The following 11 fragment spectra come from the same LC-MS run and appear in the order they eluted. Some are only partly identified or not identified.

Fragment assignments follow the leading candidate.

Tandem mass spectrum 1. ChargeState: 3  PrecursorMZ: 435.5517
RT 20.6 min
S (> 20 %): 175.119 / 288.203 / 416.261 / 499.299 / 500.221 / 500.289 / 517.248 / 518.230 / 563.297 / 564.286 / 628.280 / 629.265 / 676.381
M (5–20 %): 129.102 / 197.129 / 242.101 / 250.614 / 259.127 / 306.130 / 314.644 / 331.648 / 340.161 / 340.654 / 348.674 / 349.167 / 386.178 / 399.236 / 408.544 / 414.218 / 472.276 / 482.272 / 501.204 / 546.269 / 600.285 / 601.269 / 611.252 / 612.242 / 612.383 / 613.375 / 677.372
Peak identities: {"175.119": "y1", "242.101": "b4-NH3^2", "250.614": "b4^2", "288.203": "y2", "306.130": "b5-H2O^2", "386.178": "b3", "399.236": "y3-NH3", "414.218": "precursor-CH4SO^3", "416.261": "y3", "499.299": "y4-CH4SO", "500.221": "b4", "518.230": "int Q[Deamidated]IM[Oxidation]Q", "546.269": "y4-NH3", "563.297": "y4", "601.269": "a5", "611.252": "b5-H2O", "612.242": "b5-NH3", "612.383": "y5-CH4SO", "629.265": "b5", "676.381": "y5"}
Possible sequences:
1) DRNNQ[Deamidated]IM[Oxidation]QLR (0.50)
2) DRNN[Deamidated]QIM[Oxidation]QLR (0.15)
3) DRNNQIM[Oxidation]QLR picked at isotope +1 (0.15)
4) something else (0.20)

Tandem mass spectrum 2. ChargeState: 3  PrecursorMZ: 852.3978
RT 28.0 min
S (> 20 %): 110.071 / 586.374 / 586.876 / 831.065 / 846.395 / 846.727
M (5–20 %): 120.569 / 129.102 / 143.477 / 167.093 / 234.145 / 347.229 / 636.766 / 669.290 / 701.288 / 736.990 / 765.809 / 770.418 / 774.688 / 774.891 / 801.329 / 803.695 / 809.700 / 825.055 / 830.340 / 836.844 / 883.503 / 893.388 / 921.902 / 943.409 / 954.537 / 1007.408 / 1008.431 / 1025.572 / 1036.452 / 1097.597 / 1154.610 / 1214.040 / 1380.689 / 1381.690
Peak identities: {"110.071": "imm H", "129.102": "y1-H2O", "234.145": "y2", "347.229": "y3", "636.766": "b10^2", "701.288": "b11^2", "765.809": "b12^2", "770.418": "y7", "774.891": "y14^2", "801.329": "b13^2", "809.700": "y21^3", "831.065": "precursor-CH4SO^3", "836.844": "b14^2", "846.395": "precursor-H2O^3", "846.727": "precursor-NH3^3", "883.503": "y8", "893.388": "b15^2", "943.409": "b8-CH4SO", "954.537": "y9", "1007.408": "b8", "1025.572": "y10", "1154.610": "y11", "1214.040": "y21^2"}
Possible sequences:
1) KM[Oxidation]EESRDDQHEEAALSAAH[Carbamidomethyl]LSK (0.30)
2) something else (0.70)

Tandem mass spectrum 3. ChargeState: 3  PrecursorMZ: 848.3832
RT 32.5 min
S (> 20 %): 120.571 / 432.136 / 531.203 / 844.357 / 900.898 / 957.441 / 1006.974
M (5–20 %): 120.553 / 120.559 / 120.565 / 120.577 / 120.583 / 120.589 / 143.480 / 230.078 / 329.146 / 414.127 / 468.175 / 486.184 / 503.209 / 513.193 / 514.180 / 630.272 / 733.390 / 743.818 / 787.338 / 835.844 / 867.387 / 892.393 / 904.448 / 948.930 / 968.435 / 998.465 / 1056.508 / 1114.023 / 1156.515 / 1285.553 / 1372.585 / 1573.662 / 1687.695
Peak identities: {"230.078": "int ND", "329.146": "int NDV", "414.127": "b4-H2O", "432.136": "b4", "503.209": "a5", "513.193": "b5-H2O", "514.180": "b5-NH3", "531.203": "b5", "630.272": "b6", "743.818": "y13^2", "787.338": "y14^2", "835.844": "y15-NH3^2", "844.357": "y15^2", "867.387": "y7", "892.393": "y16-NH3^2", "900.898": "y16^2", "948.930": "y17-NH3^2", "957.441": "y17^2", "968.435": "y8", "998.465": "y18-NH3^2", "1006.974": "y18^2", "1056.508": "y19^2", "1114.023": "y20^2", "1156.515": "y10", "1285.553": "y11", "1372.585": "y12", "1573.662": "y14", "1687.695": "y15"}
Possible sequences:
1) DSNDVVILNSNSESTTGEENKM[Dioxidation]K (0.85)
2) something else (0.15)
PTMs: dioxidation on M22 | Explained intensity: 80% | Bonds covered: 13 of 22

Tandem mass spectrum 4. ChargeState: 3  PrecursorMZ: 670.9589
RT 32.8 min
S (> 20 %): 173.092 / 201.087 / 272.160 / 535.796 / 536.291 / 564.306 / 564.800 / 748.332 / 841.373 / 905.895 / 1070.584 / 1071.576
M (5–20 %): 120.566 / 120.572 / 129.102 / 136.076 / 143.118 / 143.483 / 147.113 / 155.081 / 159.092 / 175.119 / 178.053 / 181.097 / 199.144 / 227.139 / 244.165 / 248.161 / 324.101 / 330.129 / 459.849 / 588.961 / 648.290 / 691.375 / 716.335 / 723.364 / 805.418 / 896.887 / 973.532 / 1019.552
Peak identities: {"129.102": "y1-H2O", "147.113": "y1", "159.092": "imm W", "173.092": "a2", "201.087": "b2", "248.161": "y2", "330.129": "b3", "648.290": "y11^2", "716.335": "y13-CH4SO^2", "748.332": "y13^2", "841.373": "y14^2", "896.887": "y15-H2O^2", "905.895": "y15^2"}
Possible sequences:
1) AEEWGE[Methyl]DDEAIM[Oxidation]KNDTK (0.30)
2) AEEWGEDDE[Methyl]AIM[Oxidation]KNDTK (0.05)
3) something else (0.65)
Too few site-determining ions to place the modification firmly.

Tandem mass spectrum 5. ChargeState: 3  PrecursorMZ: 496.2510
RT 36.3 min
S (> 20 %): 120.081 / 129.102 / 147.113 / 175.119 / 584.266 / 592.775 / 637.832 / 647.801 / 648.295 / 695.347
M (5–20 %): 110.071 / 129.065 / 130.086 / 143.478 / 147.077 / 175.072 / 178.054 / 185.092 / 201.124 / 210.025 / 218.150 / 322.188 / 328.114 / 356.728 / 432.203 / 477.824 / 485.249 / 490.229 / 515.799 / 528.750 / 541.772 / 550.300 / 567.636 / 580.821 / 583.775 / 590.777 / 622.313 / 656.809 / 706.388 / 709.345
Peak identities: {"129.102": "y1-H2O", "130.086": "y1-NH3", "147.113": "y1", "185.092": "a2", "201.124": "y2-NH3", "218.150": "y2", "328.114": "b3", "515.799": "y9^2", "590.777": "b10-H2O^2", "637.832": "y11^2", "695.347": "y12^2"}
Possible sequences:
1) PDDEIEREITAAK (0.99)
PTMs: none | Explained intensity: 40% | Bonds covered: 6 of 12

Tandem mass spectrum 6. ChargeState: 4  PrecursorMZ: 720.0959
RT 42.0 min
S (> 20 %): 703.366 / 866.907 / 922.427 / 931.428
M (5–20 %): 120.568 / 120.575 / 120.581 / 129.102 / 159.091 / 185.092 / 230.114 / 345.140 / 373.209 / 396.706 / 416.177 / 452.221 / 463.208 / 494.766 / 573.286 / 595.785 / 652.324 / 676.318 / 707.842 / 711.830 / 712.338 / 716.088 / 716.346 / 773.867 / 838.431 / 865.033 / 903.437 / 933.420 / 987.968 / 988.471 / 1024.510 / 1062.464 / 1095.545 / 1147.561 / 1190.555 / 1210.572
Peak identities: {"159.091": "imm W", "452.221": "b7^2", "463.208": "y3", "573.286": "b9^2", "595.785": "y9^2", "652.324": "y10^2", "676.318": "y5", "707.842": "y11-NH3^2", "773.867": "y12^2", "866.907": "y13^2", "903.437": "b7", "922.427": "y14-H2O^2", "931.428": "y14^2", "933.420": "y7", "987.968": "y15^2", "988.471": "y15^2 iso1", "1062.464": "y8", "1190.555": "y9"}
Possible sequences:
1) ISK[Carbamidomethyl]QNM[Oxidation]QLEWDQLKEQENVC[Carbamidomethyl]QR (0.40)
2) [Carbamidomethyl]-ISKQNM[Oxidation]QLEWDQLKEQENVC[Carbamidomethyl]QR (0.30)
3) something else (0.30)
Too few site-determining ions to place the modification firmly.

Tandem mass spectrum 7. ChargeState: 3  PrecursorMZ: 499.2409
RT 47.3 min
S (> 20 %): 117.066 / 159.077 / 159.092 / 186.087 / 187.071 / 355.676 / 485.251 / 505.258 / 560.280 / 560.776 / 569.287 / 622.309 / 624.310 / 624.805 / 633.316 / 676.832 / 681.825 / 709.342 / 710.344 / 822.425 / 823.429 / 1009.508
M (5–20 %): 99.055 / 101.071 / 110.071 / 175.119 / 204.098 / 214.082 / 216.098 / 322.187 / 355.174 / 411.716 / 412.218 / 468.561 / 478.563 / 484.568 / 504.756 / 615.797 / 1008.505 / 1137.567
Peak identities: {"101.071": "imm Q", "110.071": "imm H", "117.066": "a1", "159.092": "imm W", "175.119": "y1", "204.098": "a2", "214.082": "b2-H2O", "322.187": "y2", "355.174": "y5^2", "411.716": "y6^2", "485.251": "y3", "504.756": "y7^2", "622.309": "y4", "709.342": "y5", "822.425": "y6", "1008.505": "y7"}
Possible sequences:
1) [Carbamidomethyl]-SSQQWISHYFR (0.70)
2) something else (0.30)

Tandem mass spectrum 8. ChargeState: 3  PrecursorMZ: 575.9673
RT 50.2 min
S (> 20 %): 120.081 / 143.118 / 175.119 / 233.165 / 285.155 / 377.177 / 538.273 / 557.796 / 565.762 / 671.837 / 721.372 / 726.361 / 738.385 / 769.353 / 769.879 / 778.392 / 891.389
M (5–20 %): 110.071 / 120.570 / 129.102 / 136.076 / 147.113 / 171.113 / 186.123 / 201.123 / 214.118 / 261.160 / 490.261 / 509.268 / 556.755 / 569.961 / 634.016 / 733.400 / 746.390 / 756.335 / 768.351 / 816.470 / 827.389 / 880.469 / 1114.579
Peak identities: {"110.071": "imm H", "120.081": "imm F", "143.118": "a2", "171.113": "b2", "175.119": "y1", "186.123": "int NV-CO", "214.118": "int NV", "233.165": "int FL-CO", "261.160": "int FL", "285.155": "b3", "509.268": "y8^2", "557.796": "y9^2", "569.961": "precursor-H2O^3", "671.837": "y11^2", "721.372": "y12^2", "733.400": "y6", "746.390": "y13-CH4SO^2", "769.879": "y13-NH3^2", "778.392": "y13^2", "816.470": "y7-CH4SO", "880.469": "y7", "1114.579": "y9"}
Possible sequences:
1) GLNVNNPHFLIM[Oxidation]QGR (0.99)
PTMs: oxidation on M12 | Explained intensity: 63% | Bonds covered: 8 of 14

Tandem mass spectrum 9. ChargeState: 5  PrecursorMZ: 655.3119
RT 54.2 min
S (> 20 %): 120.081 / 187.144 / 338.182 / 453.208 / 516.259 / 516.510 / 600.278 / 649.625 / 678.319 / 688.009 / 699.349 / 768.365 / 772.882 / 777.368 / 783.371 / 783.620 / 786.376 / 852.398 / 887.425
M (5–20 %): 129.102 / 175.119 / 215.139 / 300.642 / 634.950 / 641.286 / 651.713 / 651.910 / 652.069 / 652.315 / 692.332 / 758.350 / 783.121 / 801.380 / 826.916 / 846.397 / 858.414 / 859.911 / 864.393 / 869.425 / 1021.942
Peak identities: {"120.081": "imm F", "175.119": "y1", "187.144": "int TL-CO", "215.139": "int TL", "300.642": "y4^2", "338.182": "y2", "453.208": "y3", "600.278": "y4", "678.319": "b13^2", "699.349": "y5", "768.365": "y6-H2O", "777.368": "b15^2", "786.376": "y6", "887.425": "y7"}
Possible sequences:
1) AADDRNETGRPATPTM[Oxidation]EADK[Formyl]TLTSVFDYR (0.15)
2) AADDRNETGRPATPTM[Oxidation]EADKT[Formyl]LTSVFDYR (0.15)
3) AADDRNETGRPATPT[Formyl]M[Oxidation]EADKTLTSVFDYR (0.10)
4) something else (0.60)
Too few site-determining ions to place the modification firmly.

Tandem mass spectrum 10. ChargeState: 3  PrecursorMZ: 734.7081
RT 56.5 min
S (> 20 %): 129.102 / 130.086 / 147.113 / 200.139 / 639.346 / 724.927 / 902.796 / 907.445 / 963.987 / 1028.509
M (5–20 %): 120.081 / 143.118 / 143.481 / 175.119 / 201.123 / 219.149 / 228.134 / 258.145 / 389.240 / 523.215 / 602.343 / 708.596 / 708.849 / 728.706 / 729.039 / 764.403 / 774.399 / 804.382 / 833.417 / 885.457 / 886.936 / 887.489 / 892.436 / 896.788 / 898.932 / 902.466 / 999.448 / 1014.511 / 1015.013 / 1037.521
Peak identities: {"120.081": "imm F", "129.102": "y1-H2O", "130.086": "y1-NH3", "147.113": "y1", "200.139": "int NI-CO", "201.123": "int LS", "228.134": "int NI", "258.145": "y2-H2O", "389.240": "y3", "602.343": "y10^2", "639.346": "y16^3", "728.706": "precursor-H2O^3", "729.039": "precursor-NH3^3", "898.932": "b15-NH3^2", "907.445": "b15^2", "963.987": "b16^2", "999.448": "b8", "1028.509": "b17^2"}
Possible sequences:
1) [Carbamidomethyl]-NDANIREEPVRFLSDLEK (0.10)
2) ND[Carbamidomethyl]ANIREEPVRFLSDLEK (0.10)
3) NDANIRE[Carbamidomethyl]EPVRFLSDLEK (0.10)
4) NDANIREE[Carbamidomethyl]PVRFLSDLEK (0.10)
5) something else (0.60)
Too few site-determining ions to place the modification firmly.

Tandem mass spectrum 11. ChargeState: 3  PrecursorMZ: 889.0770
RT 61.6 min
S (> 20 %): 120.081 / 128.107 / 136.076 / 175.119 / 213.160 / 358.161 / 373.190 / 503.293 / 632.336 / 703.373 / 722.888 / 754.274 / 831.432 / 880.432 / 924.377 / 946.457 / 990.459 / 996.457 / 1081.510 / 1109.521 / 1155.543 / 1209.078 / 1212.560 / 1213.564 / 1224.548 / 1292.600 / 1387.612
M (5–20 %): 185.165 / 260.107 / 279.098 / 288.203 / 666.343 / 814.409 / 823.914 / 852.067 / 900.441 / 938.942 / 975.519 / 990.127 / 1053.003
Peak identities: {"136.076": "imm Y", "175.119": "y1", "185.165": "a2", "213.160": "b2", "279.098": "int YD", "288.203": "y2", "503.293": "y4", "632.336": "y5", "703.373": "y6", "754.274": "b6", "814.409": "y7-NH3", "831.432": "y7", "924.377": "b8", "946.457": "y8", "1109.521": "y9", "1224.548": "y10", "1387.612": "y11"}
Possible sequences:
1) VLC[Trioxidation]TEC[Carbamidomethyl]IGIGAIYDYDQAENTLR (0.85)
2) something else (0.15)
PTMs: trioxidation on C3 and carbamidomethylation on C6 | Explained intensity: 54% | Bonds covered: 13 of 22

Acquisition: Biological source: Caenorhabditis elegans. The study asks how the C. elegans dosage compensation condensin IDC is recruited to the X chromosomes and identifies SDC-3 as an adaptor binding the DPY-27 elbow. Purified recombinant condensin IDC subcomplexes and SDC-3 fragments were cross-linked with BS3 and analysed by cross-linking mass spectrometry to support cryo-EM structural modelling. Experimental condition: treatment: BS3 cross-linking; dose: 0.5 mM BS3; extract: in-gel trypsin digest of cross-linked bands. The digest was prepared with trypsin. Instrument used: Orbitrap Ascend.